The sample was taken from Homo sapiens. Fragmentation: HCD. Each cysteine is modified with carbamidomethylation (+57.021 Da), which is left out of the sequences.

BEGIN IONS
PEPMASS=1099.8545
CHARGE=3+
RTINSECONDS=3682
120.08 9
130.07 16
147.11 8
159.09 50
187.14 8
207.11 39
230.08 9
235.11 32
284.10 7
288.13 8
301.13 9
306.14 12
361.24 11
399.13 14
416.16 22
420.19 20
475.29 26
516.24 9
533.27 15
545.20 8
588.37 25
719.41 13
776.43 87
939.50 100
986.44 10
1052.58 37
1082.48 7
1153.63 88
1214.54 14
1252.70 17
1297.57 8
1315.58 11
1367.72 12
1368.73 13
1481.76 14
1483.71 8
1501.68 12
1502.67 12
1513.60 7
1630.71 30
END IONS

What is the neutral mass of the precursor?
3296.542 Da, the result of (m/z minus 1.00728) times 3.

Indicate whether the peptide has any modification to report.
None to report.

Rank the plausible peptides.
1) SFANISNDHIDTWEWNDVTLYGMLNTLK 0.99

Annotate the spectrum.
Imm-F 120.08, y1 147.11, Imm-W 159.09, a2 207.11, int. ND 230.08, b2 235.11, b3-H2O 288.13, int. WN 301.13, b3 306.14, y3 361.24, int. WND 416.16, b4 420.19, y4 475.29, b5-NH3 516.24, b5 533.27, int. EWND 545.20, y5 588.37, y6 719.41, y7 776.43, y8 939.50, b9 986.44, y9 1052.58, b10-NH3 1082.48, y10 1153.63, b11 1214.54, y11 1252.70, b12 1315.58, y12 1367.72, y12 M+1 1368.73, y13 1481.76, b13 1501.68, b14 1630.71